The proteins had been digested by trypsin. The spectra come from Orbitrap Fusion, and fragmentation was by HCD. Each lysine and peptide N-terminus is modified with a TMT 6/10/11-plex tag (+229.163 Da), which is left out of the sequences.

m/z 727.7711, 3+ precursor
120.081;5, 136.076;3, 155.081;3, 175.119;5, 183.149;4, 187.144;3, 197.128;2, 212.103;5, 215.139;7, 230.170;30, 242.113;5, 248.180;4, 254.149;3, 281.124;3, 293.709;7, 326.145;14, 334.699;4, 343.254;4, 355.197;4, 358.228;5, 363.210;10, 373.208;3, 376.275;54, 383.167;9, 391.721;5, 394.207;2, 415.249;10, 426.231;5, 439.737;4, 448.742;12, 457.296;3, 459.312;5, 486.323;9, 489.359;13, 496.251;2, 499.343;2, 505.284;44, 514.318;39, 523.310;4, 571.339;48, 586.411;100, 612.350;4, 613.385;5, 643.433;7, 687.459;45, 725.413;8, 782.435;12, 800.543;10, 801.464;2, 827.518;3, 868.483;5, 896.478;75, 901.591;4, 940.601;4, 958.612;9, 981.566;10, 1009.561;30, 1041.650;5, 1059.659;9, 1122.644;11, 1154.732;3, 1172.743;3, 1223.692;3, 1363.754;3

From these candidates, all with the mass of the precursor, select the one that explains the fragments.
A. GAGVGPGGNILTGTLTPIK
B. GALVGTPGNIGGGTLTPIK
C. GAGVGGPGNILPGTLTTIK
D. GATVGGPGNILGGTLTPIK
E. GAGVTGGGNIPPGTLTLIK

A, namely GAGVGPGGNILTGTLTPIK. A count of matched b and y ions gives 20 for A, 10 for B, 13 for C, 10 for D and 6 for E.

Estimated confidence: very strong
Identified fragments: y(3) at 586.41, b(9) at 896.48, y(1) at 376.28, b(5) at 571.34, y(4) at 687.46, b(4) at 514.32, cleaved tag at 230.17, b(10) at 1009.56, int PGGN at 326.15, y(2) at 489.36, b(8) at 782.44, b(11) at 1122.64, b(3) at 415.25, y(5) at 800.54, a(10) at 981.57, y(7) at 958.61, y(8) at 1059.66, a(4) at 486.32, b(7) at 725.41, y(3)++ at 293.71, int LT at 215.14, y(8)-H2O at 1041.65, a(9) at 868.48, int GPG at 212.10, b(2) at 358.23, y(6) at 901.59, y(7)-H2O at 940.60, y(9) at 1172.74, int LT-CO at 187.14, int VGP at 254.15, int LTGT at 373.21, int GP at 155.08, b(12) at 1223.69, b(14)-H2O at 1363.75, y(9)-H2O at 1154.73, int LT-H2O at 197.13